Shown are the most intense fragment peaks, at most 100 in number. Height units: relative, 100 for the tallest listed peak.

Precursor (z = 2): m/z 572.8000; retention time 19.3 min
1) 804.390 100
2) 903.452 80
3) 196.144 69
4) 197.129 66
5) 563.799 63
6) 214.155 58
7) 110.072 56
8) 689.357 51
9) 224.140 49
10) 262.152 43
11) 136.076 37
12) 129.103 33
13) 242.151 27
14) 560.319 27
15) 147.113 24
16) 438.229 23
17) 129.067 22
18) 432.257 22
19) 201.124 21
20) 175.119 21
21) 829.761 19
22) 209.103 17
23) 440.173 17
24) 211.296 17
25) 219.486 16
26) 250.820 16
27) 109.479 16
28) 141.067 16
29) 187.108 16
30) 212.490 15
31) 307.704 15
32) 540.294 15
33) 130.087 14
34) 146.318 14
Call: QLVDEQAVSR
Chance of being right: 99%
PTMs: none | Calculated monoisotopic mass: 1143.5884 Da | Share of listed intensity explained: 52% | Cleavages seen: 7 of 9 | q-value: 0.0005 | Observed mass: 1143.585 Da | Order not fixed by the main ion series: Q1-L2, A7-V8
Peak assignments:
804.390,y7
903.452,y8
563.799,precursor-18^2+
214.155,a2
689.357,y6
224.140,b2-18
262.152,y2
242.151,b2
560.319,y5
438.229,b4-18
432.257,y4
175.119,y1
187.108,VS internal

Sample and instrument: Digestion was done with trypsin. Acquisition: HCD on Q Exactive HF.